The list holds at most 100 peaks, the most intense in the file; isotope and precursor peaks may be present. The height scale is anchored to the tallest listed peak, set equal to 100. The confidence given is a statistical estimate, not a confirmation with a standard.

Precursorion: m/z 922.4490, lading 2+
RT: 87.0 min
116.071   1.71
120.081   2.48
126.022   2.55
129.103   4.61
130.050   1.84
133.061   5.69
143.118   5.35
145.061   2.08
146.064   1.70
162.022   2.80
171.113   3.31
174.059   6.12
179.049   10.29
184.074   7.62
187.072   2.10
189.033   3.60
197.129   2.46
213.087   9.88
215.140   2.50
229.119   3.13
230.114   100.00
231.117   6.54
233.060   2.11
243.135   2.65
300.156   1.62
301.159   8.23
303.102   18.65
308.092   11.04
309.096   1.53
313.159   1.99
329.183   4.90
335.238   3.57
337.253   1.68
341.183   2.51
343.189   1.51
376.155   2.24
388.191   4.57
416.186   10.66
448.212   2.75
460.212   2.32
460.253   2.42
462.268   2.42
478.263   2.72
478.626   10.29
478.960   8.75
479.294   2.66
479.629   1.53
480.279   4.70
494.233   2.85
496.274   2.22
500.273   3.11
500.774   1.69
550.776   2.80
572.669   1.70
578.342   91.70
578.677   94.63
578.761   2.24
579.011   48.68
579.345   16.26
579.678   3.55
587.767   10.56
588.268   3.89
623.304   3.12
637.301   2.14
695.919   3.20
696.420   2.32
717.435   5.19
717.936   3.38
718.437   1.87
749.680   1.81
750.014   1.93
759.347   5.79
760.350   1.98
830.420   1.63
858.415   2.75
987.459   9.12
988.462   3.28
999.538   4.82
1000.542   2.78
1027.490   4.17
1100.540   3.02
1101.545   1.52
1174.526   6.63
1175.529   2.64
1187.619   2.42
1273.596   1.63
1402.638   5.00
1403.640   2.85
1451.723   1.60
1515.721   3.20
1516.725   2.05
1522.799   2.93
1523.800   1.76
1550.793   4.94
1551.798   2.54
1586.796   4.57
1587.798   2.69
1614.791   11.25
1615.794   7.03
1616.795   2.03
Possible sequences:
1. (+42.01)-MEIPRQTEM(+15.99)VELVPN (confidence 0.99)
Mass error: -1.2 ppm | Explained intensity: 36% | Cleavages seen: 10 of 14 | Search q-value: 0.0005 | Source protein: Sodium-coupled neutral amino acid transporter 3 (Slc38a3, Q9DCP2) | Position in protein: 1-15 | Organism: Mus musculus | Stretches of unproven order: P4-E8
Peaks accounted for:
y1: 133.061
y2: 230.114
y3: 329.183
b1: 174.059
b2: 303.102
b3: 416.186
b8: 1027.490
b9: 1174.526
b9^2: 587.767
b10: 1273.596
b10^2: 637.301
b11: 1402.638
b12: 1515.721
b13: 1614.791
y2-NH3: 213.087
b9-H2O^2: 578.761
b12-CH4SO: 1451.723
b13-CH4SO: 1550.793
a3: 388.191
a13: 1586.796
EM(+15.99)V internal: 376.155
PRQTEM(+15.99) internal: 759.347
y2 iso1: 231.117
b9^2 iso1: 588.268
PRQTEM(+15.99) internal iso1: 760.350
b9 iso1: 1175.529
b11 iso1: 1403.640
b12 iso1: 1516.725
b13-CH4SO iso1: 1551.798
a13 iso1: 1587.798
b13 iso1: 1615.794
b13 iso2: 1616.795

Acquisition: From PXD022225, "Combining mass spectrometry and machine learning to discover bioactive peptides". The sample material stems from Mus musculus. Protease digestion: not performed. Fragmentation was done with HCD.